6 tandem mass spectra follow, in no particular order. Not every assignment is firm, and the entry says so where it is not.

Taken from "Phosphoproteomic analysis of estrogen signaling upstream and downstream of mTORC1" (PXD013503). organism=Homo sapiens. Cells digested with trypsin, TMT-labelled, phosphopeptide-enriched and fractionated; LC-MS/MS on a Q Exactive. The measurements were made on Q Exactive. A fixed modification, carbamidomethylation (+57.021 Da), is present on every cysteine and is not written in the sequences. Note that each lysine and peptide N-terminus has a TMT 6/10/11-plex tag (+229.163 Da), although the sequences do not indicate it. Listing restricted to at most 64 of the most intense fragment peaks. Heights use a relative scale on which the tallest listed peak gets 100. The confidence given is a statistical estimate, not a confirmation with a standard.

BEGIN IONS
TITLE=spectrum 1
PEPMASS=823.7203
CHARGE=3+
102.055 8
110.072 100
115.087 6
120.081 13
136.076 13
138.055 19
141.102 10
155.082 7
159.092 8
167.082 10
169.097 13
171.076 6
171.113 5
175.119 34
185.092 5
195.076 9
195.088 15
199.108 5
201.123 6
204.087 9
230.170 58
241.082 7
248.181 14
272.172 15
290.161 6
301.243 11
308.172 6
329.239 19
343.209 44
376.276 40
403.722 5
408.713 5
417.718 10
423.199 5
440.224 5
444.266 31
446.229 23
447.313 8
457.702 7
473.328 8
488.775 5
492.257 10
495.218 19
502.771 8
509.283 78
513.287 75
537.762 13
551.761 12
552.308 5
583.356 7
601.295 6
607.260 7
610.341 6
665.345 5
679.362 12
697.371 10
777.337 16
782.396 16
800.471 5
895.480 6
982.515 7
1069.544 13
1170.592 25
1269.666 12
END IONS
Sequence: VDS[+79.9663]PSHGLVTSSLCIPS[+79.9663]PAR
Probability correct: 98%
Elemental formula: C96[13C]4H168N27[15N]O38P2S
What each peak is: 110.072: immonium H, 141.102: internal PA-CO, 167.082: internal PS-H2O, 169.097: internal PA, 171.113: internal GL, 175.119: y1, 185.092: internal PS, 195.088: internal HG, 201.123: internal VT, 230.170: whole tag, 301.243: a1, 308.172: internal HGL, 329.239: b1, 343.209: y3, 417.718: b6-H3PO4++, 444.266: b2, 446.229: b7-H3PO4++, 457.702: b6-H2O++, 492.257: internal PSHGL, 495.218: b7++, 502.771: b8-H3PO4++, 509.283: y5-H3PO4, 513.287: b3-H3PO4, 551.761: b8++, 552.308: b9-H3PO4++, 601.295: b9++, 607.260: y5, 610.341: b4-H3PO4, 697.371: b5-H3PO4, 777.337: b5-H2O, 782.396: y7-H3PO4, 895.480: y8-H3PO4, 982.515: y9-H3PO4, 1069.544: y10-H3PO4, 1170.592: y11-H3PO4, 1269.666: y12-H3PO4

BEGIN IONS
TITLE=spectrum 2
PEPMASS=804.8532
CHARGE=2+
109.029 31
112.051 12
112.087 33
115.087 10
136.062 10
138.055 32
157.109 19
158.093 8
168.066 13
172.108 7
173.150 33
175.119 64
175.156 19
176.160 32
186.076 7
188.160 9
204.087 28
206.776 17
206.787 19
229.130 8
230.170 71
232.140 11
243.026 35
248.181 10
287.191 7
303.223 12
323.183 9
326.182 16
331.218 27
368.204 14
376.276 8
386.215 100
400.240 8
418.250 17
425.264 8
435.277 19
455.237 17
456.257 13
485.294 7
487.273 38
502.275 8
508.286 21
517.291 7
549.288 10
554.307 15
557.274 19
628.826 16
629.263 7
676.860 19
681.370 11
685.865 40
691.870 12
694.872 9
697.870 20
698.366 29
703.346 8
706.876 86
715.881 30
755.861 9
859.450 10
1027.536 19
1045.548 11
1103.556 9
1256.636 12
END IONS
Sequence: TSS[+79.9663]SERVS[+79.9663]PGGR
Probability correct: 50%
Competing matches: TSSS[+79.9663]ERVS[+79.9663]PGGR, 45%
What each peak is (first sequence): 112.087: immonium R-NH3, 157.109: y1-H2O, 158.093: y1-NH3, 175.119: y1, 230.170: whole tag, 232.140: y2, 303.223: a1, 331.218: b1, 368.204: y4-H2O, 386.215: y4, 400.240: b2-H2O, 418.250: b2, 455.237: y5-H3PO4, 487.273: b3-H3PO4, 554.307: y6-H3PO4, 703.346: b5-H3PO4, 755.861: precursor-H3PO4++, 859.450: b6-H3PO4

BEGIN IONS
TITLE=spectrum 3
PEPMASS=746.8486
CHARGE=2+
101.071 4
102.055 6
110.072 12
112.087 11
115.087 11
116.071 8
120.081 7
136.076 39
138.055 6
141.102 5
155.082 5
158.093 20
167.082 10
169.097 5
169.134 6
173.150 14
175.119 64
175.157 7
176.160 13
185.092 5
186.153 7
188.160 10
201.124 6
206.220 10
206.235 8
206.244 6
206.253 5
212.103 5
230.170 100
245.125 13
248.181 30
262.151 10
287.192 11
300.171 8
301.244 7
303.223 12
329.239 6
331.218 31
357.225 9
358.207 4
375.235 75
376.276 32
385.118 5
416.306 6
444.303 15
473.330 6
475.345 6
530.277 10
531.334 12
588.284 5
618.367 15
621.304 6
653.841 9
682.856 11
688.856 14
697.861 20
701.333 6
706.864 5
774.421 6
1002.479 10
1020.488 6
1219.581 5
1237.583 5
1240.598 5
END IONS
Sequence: TLSSSS[+79.9663]MDLSR
Probability correct: 55%
Competing matches: TLSSS[+79.9663]SMDLSR, 35%
What each peak is (first sequence): 112.087: immonium R-NH3, 158.093: y1-NH3, 175.119: y1, 230.170: whole tag, 245.125: y2-NH3, 262.151: y2, 303.223: a1, 331.218: b1, 357.225: y3-H2O, 358.207: y3-NH3, 375.235: y3, 416.306: a2, 444.303: b2, 531.334: b3, 618.367: b4, 621.304: y5, 697.861: precursor-H3PO4++, 774.421: b6-H3PO4, 1020.488: b8-H3PO4

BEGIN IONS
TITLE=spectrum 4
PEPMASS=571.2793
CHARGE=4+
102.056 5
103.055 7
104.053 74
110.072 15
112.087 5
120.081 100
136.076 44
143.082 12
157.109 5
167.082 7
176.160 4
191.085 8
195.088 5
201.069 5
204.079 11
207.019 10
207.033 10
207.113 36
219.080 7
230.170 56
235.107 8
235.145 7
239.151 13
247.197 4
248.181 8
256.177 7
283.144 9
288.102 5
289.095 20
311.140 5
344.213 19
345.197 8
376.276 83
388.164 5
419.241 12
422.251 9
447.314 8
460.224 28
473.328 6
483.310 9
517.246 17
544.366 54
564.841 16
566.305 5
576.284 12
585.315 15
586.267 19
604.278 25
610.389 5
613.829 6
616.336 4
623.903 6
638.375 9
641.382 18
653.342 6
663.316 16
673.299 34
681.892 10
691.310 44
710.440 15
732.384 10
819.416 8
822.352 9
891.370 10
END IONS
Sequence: DDGSSMSFYVRPS[+79.9663]PAK
Probability correct: 99%
Elemental formula: C91[13C]8H155N22[15N]2O33PS
What each peak is: 104.053: immonium M, 112.087: immonium R-NH3, 120.081: immonium F, 136.076: immonium Y, 191.085: internal SM-CO, 201.069: internal SM-H2O, 207.113: internal SF-CO, 219.080: internal SM, 230.170: whole tag, 235.107: internal SF, 256.177: internal VR, 283.144: internal FY-CO, 311.140: internal FY, 345.197: b1, 376.276: y1, 419.241: internal YVR, 447.314: y2, 460.224: b2, 483.310: y7-H3PO4++, 517.246: b3, 544.366: y3, 564.841: y8-H3PO4++, 566.305: internal FYVR, 576.284: a4, 586.267: b4-H2O, 604.278: b4, 613.829: y8++, 638.375: y9-H3PO4++, 663.316: a5, 673.299: b5-H2O, 681.892: y10-H3PO4++, 691.310: b5, 710.440: y5-H3PO4, 822.352: b6, 891.370: b7-H2O

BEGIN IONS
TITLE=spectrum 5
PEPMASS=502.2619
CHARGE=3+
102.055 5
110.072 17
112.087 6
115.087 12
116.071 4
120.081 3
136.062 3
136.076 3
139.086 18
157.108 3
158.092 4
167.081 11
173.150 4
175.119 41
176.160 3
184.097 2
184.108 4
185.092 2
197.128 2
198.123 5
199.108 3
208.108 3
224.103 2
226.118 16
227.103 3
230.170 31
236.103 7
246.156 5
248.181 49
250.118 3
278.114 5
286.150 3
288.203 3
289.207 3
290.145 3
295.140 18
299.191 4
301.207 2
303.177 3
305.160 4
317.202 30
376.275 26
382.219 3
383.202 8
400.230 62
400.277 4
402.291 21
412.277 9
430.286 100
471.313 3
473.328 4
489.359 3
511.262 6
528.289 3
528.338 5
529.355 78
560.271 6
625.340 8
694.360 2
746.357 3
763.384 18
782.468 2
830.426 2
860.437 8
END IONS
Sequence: SIVPSS[+79.9663]PQPQR
Probability correct: 85%
Competing matches: SIVPS[+79.9663]SPQPQR, 10%
Elemental formula: C59[13C]4H107N17[15N]O22P
What each peak is (first sequence): 112.087: immonium R-NH3, 157.108: y1-H2O, 158.092: y1-NH3, 167.081: internal PS-H2O, 175.119: y1, 185.092: internal PS, 197.128: internal VP, 198.123: internal PQ-CO, 226.118: internal PQ, 230.170: whole tag, 286.150: y2-NH3, 289.207: a1, 303.177: y2, 317.202: b1, 382.219: y3-H2O, 383.202: y3-NH3, 400.230: y3, 402.291: a2, 412.277: b2-H2O, 430.286: b2, 511.262: y4-NH3, 528.289: y4, 529.355: b3, 625.340: y5, 694.360: y6-H3PO4

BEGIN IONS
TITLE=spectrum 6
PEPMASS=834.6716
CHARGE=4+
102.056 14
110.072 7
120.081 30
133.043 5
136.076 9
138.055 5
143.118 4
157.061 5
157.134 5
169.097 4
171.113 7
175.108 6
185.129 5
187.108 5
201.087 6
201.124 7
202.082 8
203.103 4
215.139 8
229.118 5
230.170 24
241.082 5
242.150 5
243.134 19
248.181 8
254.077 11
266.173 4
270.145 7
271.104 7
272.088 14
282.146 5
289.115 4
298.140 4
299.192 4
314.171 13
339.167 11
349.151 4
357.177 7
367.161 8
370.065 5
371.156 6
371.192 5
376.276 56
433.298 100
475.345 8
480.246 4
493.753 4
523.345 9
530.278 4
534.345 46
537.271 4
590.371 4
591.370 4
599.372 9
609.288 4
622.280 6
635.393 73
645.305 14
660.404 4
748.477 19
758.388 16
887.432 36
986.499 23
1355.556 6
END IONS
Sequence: no reliable match